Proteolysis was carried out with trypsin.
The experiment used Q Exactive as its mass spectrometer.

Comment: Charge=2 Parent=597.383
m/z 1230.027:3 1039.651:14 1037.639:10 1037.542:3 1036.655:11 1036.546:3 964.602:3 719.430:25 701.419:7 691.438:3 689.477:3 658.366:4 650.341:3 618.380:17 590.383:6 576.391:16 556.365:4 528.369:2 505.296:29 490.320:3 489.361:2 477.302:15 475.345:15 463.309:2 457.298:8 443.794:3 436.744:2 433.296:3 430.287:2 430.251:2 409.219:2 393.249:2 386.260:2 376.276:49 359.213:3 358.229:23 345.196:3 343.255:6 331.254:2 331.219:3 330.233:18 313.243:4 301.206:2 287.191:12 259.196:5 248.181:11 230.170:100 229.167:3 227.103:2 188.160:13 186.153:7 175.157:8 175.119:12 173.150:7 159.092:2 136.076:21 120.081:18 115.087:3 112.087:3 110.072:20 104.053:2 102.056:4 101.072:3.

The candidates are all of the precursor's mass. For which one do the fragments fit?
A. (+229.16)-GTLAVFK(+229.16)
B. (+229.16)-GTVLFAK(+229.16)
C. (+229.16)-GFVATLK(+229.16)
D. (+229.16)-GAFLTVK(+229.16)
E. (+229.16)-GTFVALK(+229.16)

(+229.16)-GAFLTVK(+229.16), option D. Matched b and y fragment ions: 2 for A, 2 for B, 3 for C, 9 for D and 4 for E.

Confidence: firm
Assigned peaks: 120.081 -> immonium F | 230.170 -> tag ion | 259.196 -> a1+ | 287.191 -> b1+ | 330.233 -> a2+ | 358.229 -> b2+ | 376.276 -> y1+ | 475.345 -> y2+ | 477.302 -> a3+ | 505.296 -> b3+ | 576.391 -> y3+ | 590.383 -> a4+ | 618.380 -> b4+ | 689.477 -> y4+ | 691.438 -> a5+ | 701.419 -> b5-H2O+ | 719.430 -> b5+